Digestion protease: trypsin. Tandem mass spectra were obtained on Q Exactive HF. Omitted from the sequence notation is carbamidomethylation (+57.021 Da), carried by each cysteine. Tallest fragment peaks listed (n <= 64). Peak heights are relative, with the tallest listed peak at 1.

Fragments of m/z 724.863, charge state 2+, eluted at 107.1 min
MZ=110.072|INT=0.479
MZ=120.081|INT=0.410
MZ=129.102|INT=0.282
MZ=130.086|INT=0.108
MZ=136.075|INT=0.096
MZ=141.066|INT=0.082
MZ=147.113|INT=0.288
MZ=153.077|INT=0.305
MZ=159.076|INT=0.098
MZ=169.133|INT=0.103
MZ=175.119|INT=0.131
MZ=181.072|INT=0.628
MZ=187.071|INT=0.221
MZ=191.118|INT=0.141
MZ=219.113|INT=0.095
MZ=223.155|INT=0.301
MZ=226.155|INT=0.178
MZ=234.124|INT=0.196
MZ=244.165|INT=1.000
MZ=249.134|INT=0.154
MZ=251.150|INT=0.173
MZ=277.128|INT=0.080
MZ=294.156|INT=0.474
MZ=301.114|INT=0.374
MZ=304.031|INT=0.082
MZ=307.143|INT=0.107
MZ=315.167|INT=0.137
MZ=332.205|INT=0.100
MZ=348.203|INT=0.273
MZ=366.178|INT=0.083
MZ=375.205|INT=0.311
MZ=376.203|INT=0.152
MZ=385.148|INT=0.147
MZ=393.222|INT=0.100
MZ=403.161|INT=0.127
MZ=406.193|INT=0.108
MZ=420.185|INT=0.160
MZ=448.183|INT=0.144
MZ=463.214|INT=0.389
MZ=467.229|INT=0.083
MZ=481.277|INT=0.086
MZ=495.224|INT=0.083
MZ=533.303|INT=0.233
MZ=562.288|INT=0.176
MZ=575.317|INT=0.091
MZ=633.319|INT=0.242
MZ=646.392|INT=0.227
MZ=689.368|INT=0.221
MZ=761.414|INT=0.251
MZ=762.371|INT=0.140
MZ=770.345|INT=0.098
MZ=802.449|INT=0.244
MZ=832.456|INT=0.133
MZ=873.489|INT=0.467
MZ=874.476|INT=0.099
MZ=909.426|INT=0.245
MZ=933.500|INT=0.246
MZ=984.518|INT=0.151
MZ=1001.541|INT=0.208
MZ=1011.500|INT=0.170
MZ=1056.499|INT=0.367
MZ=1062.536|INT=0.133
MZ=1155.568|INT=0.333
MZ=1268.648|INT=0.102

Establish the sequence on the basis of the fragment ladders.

The neutral mass is 1447.711 Da for the 2+ precursor at m/z 724.863.

y ions in order from the C-terminus, measured from water plus a proton (19.018):
y1 147.113: +128.095 = K
y2 244.165: +97.052 = P
y3 375.205: +131.040 = M
y5 575.317: +200.112 = possibly L/I + S, or T + V (order not shown)
y6 689.368: +114.051 = N
y7 802.449: +113.081 = L/I
y8 873.489: +71.040 = A
y9 1001.541: +128.052 = Q
Taking the last y ion from MH+ leaves 447.18 = a gap (residues unknown)

The b series is read from the N-terminus and starts from a proton (1.007):
b 187.071: +186.064 = possibly W, or A + D, or E + G (order not shown)
b 301.114: +114.043 = N
b 448.183: +147.069 = F

That gives <186.064>NFQALN<200.112>MPK; these steps do not settle the rest. Read L as L or I.

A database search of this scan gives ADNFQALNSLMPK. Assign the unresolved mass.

- AD: calculated 186.064, observed 186.064
- SL: calculated 200.116, observed 200.112
Peptide mass: 1447.713 Da (calculated).

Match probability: 0.99
Fragment matches: 244.165: y2+ | 873.489: y8+ | 120.081: imm F | 301.114: b3+ | 1056.499: b10-H2O+ | 375.205: y3+ | 147.113: y1+ | 129.102: y1-H2O+ | 802.449: y7+ | 689.368: y6+ | 187.071: b2+ | 1001.541: y9+ | 226.155: y2-H2O+ | 420.185: a4+ | 984.518: y9-NH3+ | 448.183: b4+ | 315.167: internal LNS | 130.086: y1-NH3+ | 159.076: a2+ | 575.317: y5+